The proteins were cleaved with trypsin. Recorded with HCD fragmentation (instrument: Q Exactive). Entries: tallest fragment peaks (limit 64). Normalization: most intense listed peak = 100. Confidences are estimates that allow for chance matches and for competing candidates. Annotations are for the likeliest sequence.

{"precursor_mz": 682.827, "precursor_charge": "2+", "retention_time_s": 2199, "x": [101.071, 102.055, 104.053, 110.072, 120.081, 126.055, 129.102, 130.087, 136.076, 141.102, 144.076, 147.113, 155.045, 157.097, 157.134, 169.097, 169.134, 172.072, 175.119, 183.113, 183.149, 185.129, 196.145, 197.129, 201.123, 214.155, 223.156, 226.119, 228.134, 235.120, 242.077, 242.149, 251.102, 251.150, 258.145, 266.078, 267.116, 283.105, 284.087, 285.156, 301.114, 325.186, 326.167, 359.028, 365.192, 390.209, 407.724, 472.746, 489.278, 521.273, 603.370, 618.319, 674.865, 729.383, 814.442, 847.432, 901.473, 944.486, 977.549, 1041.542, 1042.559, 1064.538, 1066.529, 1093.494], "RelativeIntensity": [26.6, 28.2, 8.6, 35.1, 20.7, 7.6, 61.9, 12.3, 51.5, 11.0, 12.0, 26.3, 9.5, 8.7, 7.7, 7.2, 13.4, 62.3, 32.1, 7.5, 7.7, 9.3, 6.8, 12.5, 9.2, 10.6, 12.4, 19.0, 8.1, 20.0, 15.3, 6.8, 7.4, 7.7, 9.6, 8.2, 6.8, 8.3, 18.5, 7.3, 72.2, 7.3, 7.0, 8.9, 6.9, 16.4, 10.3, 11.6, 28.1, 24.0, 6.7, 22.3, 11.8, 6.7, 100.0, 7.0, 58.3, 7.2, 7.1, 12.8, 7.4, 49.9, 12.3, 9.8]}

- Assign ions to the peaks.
  175.119 = y(1) | 390.209 = y(3) | 489.278 = y(4) | 618.319 = y(5) | 814.442 = y(7) | 407.724 = y(7)++ | 901.473 = y(8) | 1064.538 = y(9) | 172.072 = b(2) | 301.114 = b(3) | 155.045 = b(2)-NH3 | 283.105 = b(3)-H2O | 284.087 = b(3)-NH3 | 144.076 = a(2) | 169.134 = int. PV-CO | 183.113 = int. VT-H2O | 197.129 = int. PV | 201.123 = int. VT | 251.102 = int. YS | 102.055 = E immonium | 136.076 = Y immonium

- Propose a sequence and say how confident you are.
  * NGEYSPVEVTNR (99%)